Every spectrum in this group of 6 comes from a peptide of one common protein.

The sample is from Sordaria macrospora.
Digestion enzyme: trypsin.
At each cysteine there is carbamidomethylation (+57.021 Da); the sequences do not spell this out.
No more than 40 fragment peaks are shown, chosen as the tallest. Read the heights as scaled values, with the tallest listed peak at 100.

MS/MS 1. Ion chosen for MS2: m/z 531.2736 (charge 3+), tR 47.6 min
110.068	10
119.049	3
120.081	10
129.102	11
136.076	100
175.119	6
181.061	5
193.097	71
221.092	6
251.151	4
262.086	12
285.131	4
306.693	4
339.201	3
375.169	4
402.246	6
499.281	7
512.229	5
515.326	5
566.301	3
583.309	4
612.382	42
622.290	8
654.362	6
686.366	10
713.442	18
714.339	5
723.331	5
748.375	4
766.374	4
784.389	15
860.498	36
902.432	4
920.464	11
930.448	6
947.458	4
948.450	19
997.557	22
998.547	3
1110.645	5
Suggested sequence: GYNM[Oxidation]IHFTPLQVR
Match probability: 99%
Peak assignments:
mz,ion
120.081,imm. F
136.076,imm. Y
175.119,y1
193.097,a2
221.092,b2
251.151,internal IH
262.086,internal NM[Oxidation]
306.693,y5++
339.201,internal PLQ
375.169,internal NM[Oxidation]I
402.246,y3
499.281,y8++
512.229,internal NM[Oxidation]IH
515.326,y4
612.382,y5
654.362,y11-CH4SO++
686.366,y11++
860.498,y7
997.557,y8
1110.645,y9

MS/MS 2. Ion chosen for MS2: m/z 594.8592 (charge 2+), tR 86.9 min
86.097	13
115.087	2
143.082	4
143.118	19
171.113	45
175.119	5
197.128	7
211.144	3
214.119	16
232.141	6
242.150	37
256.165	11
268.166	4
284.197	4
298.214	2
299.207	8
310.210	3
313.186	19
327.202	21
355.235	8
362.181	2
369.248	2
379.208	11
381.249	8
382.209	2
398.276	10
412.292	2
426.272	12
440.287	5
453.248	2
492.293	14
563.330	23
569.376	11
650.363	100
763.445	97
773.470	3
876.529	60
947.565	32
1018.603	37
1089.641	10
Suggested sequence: VAAALLSALFGR
Match probability: 99%
Peak assignments:
mz,ion
86.097,imm. L/I
115.087,internal AA-CO
143.082,internal AA
143.118,a2
171.113,b2
175.119,y1
214.119,internal AAA
232.141,y2
242.150,b3
256.165,internal AAL
298.214,internal ALL
313.186,b4
327.202,internal AAAL
362.181,y3-NH3
369.248,internal AALL
379.208,y3
398.276,a5
426.272,b5
492.293,y4
563.330,y5
650.363,y6
763.445,y7
876.529,y8
947.565,y9
1018.603,y10
1089.641,y11

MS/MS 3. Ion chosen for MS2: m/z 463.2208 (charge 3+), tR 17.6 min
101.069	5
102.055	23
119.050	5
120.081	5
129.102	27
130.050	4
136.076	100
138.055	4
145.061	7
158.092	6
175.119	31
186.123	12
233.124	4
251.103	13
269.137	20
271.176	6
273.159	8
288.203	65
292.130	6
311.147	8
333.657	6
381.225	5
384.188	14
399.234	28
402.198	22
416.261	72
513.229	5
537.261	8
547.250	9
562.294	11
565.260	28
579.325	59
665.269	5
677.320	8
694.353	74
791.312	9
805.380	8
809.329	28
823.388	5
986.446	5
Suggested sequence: SGKEYEDYQLR
Match probability: 99%
Peak assignments:
mz,ion
102.055,imm. E
136.076,imm. Y
145.061,b2
158.092,y1-NH3
175.119,y1
186.123,internal GK
271.176,y2-NH3
273.159,b3
288.203,y2
292.130,internal YQ
384.188,b4-H2O
399.234,y3-NH3
402.198,b4
416.261,y3
547.250,b5-H2O
562.294,y4-NH3
565.260,b5
579.325,y4
677.320,y5-NH3
694.353,y5
791.312,b7-H2O
805.380,y6-H2O
809.329,b7
823.388,y6

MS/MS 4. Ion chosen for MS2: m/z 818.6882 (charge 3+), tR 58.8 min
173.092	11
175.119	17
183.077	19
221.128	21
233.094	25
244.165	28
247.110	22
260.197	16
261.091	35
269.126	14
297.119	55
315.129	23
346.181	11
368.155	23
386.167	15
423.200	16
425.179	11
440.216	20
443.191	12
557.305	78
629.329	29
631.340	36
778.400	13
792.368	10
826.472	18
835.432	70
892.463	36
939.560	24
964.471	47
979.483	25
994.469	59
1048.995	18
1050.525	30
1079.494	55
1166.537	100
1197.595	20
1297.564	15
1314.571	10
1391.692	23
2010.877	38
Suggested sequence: EANAGPNLDM[Oxidation]QMSDEGFNQEIK
Match probability: 90%
Alternative assignments: EANAGPNLDMQM[Oxidation]SDEGFNQEIK 5%
The doubt is over which residue is modified.
Peak assignments, assuming the first:
mz,ion
173.092,a2
183.077,b2-H2O
260.197,y2
269.126,internal GPN
297.119,b3-H2O
315.129,b3
368.155,b4-H2O
386.167,b4
425.179,b5-H2O
440.216,internal PNLD
443.191,b5
631.340,y5
778.400,y6
835.432,y7
964.471,y8
1079.494,y9
1166.537,y10
1297.564,y11

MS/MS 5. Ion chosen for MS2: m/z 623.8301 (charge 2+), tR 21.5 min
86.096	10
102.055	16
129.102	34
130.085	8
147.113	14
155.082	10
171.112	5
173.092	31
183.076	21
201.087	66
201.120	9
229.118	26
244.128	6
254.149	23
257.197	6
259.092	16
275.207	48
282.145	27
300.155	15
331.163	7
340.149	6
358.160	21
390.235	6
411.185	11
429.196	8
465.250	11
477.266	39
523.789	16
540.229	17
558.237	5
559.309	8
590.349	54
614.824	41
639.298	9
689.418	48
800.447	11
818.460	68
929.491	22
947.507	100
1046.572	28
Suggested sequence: EAVEEVLSDKK
Match probability: 99%
Peak assignments:
mz,ion
86.096,imm. L/I
102.055,a1
129.102,y1-H2O
130.085,y1-NH3
147.113,y1
171.112,internal AV
173.092,a2
183.076,b2-H2O
201.087,b2
229.118,internal VE
244.128,internal DK
257.197,y2-H2O
259.092,internal EE
275.207,y2
282.145,b3-H2O
300.155,b3
331.163,internal SDK
340.149,internal VEE-H2O
358.160,internal VEE
390.235,y3
411.185,b4-H2O
429.196,b4
465.250,y8-H2O++
477.266,y4
523.789,y9++
540.229,b5-H2O
558.237,b5
559.309,y10++
590.349,y5
614.824,p-H2O++
639.298,b6-H2O
689.418,y6
800.447,y7-H2O
818.460,y7
929.491,y8-H2O
947.507,y8
1046.572,y9

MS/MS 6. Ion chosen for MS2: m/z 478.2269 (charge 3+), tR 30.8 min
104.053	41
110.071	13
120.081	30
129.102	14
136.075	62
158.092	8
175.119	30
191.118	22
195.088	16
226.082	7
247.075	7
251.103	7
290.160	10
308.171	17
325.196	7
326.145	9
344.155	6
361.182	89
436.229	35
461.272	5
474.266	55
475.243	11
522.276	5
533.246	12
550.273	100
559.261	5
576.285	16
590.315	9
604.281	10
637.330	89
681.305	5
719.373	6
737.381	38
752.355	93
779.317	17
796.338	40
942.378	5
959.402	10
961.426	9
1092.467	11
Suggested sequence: HGLQNMDYLGER
Match probability: 99%
Peak assignments:
mz,ion
104.053,imm. M
110.071,imm. H
136.075,imm. Y
158.092,y1-NH3
175.119,y1
195.088,b2
247.075,internal MD
290.160,b3-H2O
308.171,b3
344.155,y3-NH3
361.182,y3
436.229,b4
474.266,y4
522.276,a5
533.246,b5-NH3
550.273,b5
637.330,y5
681.305,b6
752.355,y6
779.317,b7-NH3
796.338,b7
942.378,b8-NH3
959.402,b8

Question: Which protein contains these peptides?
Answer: Glycogen debranching enzyme (SMACR_01428, A0A8S8ZXT7).